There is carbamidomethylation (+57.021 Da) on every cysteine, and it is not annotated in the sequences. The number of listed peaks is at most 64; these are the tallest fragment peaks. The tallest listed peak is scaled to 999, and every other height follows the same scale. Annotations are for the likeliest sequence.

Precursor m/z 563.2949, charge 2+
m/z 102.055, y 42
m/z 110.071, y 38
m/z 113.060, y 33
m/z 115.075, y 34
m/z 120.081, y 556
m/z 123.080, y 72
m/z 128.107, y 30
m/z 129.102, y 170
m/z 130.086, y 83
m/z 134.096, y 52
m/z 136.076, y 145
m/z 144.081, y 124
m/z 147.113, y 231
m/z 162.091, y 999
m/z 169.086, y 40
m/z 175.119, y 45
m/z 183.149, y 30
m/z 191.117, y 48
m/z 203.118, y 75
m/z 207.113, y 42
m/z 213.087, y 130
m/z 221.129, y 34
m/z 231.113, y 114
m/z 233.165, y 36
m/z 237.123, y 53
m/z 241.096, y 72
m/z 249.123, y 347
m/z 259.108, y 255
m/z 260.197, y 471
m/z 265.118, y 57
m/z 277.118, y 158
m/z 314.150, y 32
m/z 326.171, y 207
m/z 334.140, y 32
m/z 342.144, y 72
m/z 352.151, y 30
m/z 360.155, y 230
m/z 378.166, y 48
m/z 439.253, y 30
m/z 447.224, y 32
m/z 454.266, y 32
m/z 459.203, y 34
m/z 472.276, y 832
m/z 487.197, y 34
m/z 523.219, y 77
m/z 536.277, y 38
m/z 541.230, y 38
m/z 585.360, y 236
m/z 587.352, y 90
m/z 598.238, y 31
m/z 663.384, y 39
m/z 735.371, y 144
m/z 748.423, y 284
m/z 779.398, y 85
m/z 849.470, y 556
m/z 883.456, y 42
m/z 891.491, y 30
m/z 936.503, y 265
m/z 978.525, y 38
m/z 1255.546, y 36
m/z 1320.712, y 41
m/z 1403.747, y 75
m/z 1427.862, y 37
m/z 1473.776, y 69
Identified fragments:
147.113 y1
260.197 y2
472.276 y4
585.360 y5
748.423 y6
849.470 y7
936.503 y8
277.118 b2
378.166 b3
541.230 b4
129.102 y1-H2O
130.086 y1-NH3
454.266 y4-H2O
259.108 b2-H2O
360.155 b3-H2O
523.219 b4-H2O
162.091 a1
249.123 a2
213.087 internal PD
237.123 internal TY-CO
265.118 internal TY
326.171 internal LPD
334.140 internal STY-H2O
352.151 internal STY
439.253 internal LPDI
120.081 immonium F
136.076 immonium Y
Suggested sequence: [+42.0106]-FSTYLPDIK
How sure: 0.85
Error: -0.1 ppm; Explained intensity: 77%; Bond coverage: 7 of 8; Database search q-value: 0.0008; Observed mass: 1124.575 Da

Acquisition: The sample material stems from Nicotiana benthamiana. Sample conditions: material: leaf nuclear fractions and isolated Cajal bodies; extract: fluorescence-activated sorted nuclei and particles, crosslink reversed; method: label-free, Orbitrap Exploris 480, top20 HCD; pooled peak list. The protease here was trypsin. Note that fragments of known charge are reported as if singly charged.